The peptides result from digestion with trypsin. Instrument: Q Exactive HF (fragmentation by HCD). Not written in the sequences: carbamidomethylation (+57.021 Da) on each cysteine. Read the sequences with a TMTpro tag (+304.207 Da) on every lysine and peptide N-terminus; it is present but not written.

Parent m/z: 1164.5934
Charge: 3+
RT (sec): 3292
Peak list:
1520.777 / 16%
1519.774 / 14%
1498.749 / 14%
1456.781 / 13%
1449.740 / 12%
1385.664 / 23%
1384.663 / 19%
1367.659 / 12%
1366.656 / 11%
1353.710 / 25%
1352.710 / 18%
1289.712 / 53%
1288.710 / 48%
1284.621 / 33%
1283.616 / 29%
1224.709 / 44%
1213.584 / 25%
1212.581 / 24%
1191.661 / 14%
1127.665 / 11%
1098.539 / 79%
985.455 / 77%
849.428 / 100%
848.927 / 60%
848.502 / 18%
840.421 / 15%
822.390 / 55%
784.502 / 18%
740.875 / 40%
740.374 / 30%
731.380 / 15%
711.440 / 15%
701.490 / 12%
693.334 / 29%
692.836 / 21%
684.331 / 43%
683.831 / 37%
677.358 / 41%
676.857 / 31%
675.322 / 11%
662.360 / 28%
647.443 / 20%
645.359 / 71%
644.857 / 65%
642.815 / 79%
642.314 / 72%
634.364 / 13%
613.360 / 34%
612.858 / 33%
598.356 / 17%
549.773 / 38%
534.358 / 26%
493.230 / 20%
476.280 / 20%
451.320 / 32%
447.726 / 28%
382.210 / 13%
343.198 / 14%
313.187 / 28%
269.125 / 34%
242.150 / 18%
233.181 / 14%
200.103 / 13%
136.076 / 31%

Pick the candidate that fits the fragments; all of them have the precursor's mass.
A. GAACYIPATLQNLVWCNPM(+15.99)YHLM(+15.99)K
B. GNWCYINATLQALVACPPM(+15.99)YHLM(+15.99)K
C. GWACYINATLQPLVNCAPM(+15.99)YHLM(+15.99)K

The answer is B, GNWCYINATLQALVACPPM(+15.99)YHLM(+15.99)K.

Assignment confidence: near certain
Peak assignments: 136.076 immonium Y, 313.187 internal-LQA, 343.198 internal-TLQ, 451.320 y1, 476.280 b2, 534.358 y2-CH4SO, 598.356 y2, 634.364 a3, 644.857 y8-CH4SO^2, 645.359 y8-CH4SO^2 iso1, 647.443 y3-CH4SO, 662.360 b3, 676.857 y8^2, 677.358 y8^2 iso1, 711.440 y3, 784.502 y4-CH4SO, 822.390 b4, 848.502 y4, 985.455 b5, 1098.539 b6, 1191.661 y7-CH4SO, 1212.581 b7, 1213.584 b7 iso1, 1283.616 b8, 1284.621 b8 iso1, 1288.710 y8-CH4SO, 1289.712 y8-CH4SO iso1, 1352.710 y8, 1353.710 y8 iso1, 1366.656 b9-H2O, 1367.659 b9-H2O iso1, 1384.663 b9, 1385.664 b9 iso1, 1519.774 y10-CH4SO, 1520.777 y10-CH4SO iso1